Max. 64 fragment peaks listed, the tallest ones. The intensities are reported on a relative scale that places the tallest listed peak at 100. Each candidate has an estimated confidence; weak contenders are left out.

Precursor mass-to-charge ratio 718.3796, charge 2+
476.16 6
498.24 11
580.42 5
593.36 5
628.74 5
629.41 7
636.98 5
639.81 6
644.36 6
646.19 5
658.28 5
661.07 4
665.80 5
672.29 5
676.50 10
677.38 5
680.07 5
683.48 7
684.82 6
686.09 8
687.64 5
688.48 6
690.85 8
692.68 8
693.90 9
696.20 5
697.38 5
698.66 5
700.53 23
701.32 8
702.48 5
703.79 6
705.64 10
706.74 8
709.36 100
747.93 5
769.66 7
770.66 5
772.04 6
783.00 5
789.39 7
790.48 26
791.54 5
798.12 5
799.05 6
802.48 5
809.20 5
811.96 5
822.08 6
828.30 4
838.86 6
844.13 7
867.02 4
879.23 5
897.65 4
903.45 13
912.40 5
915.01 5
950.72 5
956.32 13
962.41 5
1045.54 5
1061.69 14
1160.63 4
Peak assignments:
* 476.16 = y4
* 629.41 = b6-NH3
* 676.50 = y6
* 677.38 = y6 isotope
* 709.36 = parent-H2O(2+)
* 790.48 = y7
* 791.54 = y7 isotope
* 903.45 = y8
* 1061.69 = y10
Suggested sequence: QFVSAINSINNTK
Probability: 99%
PTMs: none; Theoretical neutral mass: 1434.7467 Da; Matched intensity: 35%; Backbone bonds with an ion: 5 of 12; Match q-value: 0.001; From protein: Putative p76 membrane protein (MHJ_0494, Q4A9J1); Precursor neutral mass: 1434.745 Da; Stretches of unproven order: Q1-V3, S4-A5, S8-I9, N10-K13

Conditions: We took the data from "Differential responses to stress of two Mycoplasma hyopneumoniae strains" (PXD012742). Species listed for the study: Mesomycoplasma hyopneumoniae J and Mesomycoplasma hyopneumoniae 7448. Sample details: strain: 7448; treatment: control (no stress). Protease used: trypsin. The instrument was LTQ Orbitrap Elite, and the fragmentation method was CID. Fragment m/z values are accurate only to about 0.5.